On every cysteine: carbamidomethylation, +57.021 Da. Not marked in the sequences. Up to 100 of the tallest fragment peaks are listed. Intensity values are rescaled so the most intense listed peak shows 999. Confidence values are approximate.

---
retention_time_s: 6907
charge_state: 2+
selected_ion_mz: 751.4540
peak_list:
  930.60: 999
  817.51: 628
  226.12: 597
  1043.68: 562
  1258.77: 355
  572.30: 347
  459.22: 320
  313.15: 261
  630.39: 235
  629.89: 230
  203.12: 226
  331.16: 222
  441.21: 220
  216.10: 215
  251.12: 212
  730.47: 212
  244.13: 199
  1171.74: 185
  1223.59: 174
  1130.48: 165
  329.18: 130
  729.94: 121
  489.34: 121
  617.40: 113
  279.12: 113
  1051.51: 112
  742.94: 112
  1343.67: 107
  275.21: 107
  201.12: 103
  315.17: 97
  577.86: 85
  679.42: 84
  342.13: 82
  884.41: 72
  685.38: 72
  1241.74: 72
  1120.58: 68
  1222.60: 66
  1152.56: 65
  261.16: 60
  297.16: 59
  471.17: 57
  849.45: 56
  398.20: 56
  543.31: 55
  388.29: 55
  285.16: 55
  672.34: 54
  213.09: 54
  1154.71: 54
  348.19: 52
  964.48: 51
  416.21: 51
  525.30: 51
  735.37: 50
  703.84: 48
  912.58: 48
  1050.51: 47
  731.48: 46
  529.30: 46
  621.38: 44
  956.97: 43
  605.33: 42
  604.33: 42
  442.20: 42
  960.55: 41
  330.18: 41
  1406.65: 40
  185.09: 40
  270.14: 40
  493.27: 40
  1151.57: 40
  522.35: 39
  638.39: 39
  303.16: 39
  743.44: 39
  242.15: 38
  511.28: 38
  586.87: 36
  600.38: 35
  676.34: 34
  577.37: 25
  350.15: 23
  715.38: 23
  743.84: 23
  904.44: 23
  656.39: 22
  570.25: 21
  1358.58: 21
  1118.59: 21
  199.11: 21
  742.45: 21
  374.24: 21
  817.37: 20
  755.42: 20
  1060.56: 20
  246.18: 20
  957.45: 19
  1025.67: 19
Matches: {"(carb)-TVSQIISLQTLKK": "99%"}
Elemental formula: C66H120N18O21
Theoretical neutral mass: 1500.8875 Da
Mass error: +3.9 ppm
Intensity explained: 66%
Cleavages seen: 10 of 12
Protein's organism: Homo sapiens
Precursor neutral mass: 1500.893 Da
Identified fragments:
* 275.21 = y_2 +KK
* 388.29 = y_3 +L
* 489.34 = y_4 +T
* 617.40 = y_5 +Q
* 817.51 = y_7 +SL
* 930.60 = y_8 +I
* 1043.68 = y_9 +I
* 522.35 = y_9^2+
* 1171.74 = y_10 +Q
* 1258.77 = y_11 +S
* 629.89 = y_11^2+
* 679.42 = y_12^2+ +V
* 244.13 = b_2 +(carb)-TV
* 331.16 = b_3 +S
* 459.22 = b_4 +Q
* 572.30 = b_5 +I
* 685.38 = b_6 +I
* 600.38 = y_5-NH3
* 912.58 = y_8-H2O
* 1025.67 = y_9-H2O
* 1154.71 = y_10-NH3
* 577.37 = y_10-H2O^2+
* 577.86 = y_10-NH3^2+
* 1241.74 = y_11-NH3
* 621.38 = y_11-NH3^2+
* 226.12 = b_2-H2O
* 313.15 = b_3-H2O
* 441.21 = b_4-H2O
* 303.16 = a_3
* 742.45 = prec-H2O^2+
* 742.94 = prec-NH3^2+
* 201.12 = int. IS
* 216.10 = int. SQ
* 242.15 = int. QI
* 297.16 = int. VSQ-H2O
* 315.17 = int. VSQ
* 329.18 = int. SQI
* 630.39 = y_11^2+ isotope
Probable second peptide in the scan: FMATSDLMSELQK (2+), giving b_2 279.12, b_3 350.15, y_6 735.37, y_9 1050.51, y_10 1151.57, y_11 1222.60

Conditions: Species sampled: Homo sapiens. The sample: run type: fraction series; material: cell lysate tryptic digest; method: 2D SCX-RP UHPLC-MS/MS, long gradients; fraction: SCX 20 mM salt step. Digestion protease: trypsin. These are HCD spectra.